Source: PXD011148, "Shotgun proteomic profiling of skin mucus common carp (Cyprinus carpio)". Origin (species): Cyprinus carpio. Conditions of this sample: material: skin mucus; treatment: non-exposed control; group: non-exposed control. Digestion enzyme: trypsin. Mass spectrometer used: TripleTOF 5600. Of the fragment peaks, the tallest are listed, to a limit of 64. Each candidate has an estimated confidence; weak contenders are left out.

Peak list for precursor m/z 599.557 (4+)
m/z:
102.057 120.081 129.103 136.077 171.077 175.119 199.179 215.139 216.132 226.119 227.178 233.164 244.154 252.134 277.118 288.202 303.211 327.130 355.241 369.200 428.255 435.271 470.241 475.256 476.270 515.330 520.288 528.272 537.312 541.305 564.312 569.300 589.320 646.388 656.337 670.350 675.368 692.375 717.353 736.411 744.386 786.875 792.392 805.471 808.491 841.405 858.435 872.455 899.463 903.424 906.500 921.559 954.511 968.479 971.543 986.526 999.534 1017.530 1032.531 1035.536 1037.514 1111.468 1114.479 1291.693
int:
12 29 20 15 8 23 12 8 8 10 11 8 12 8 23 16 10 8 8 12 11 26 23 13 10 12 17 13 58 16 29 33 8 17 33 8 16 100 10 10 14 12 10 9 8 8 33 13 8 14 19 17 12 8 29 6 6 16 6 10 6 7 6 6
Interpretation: RSPEVSKDSSSSLETIQEFIR (0.99)
Bonds covered: 12 of 20
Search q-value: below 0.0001
Precursor neutral mass: 2394.199 Da
Order not shown by the fragments: R1-E4, K7-D8, S9-L13
Fragment assignments: F immonium 120.081, y1 175.119, y2 288.202, y3 435.271, b4 470.241, a5 541.305, y4 564.312, b5 569.300, b6 656.337, y5 692.375, b15-H2O^2 786.875, y6 805.471, b8 899.463, y7 906.500, b9-H2O 968.479, y8-H2O 1017.530, y8 1035.536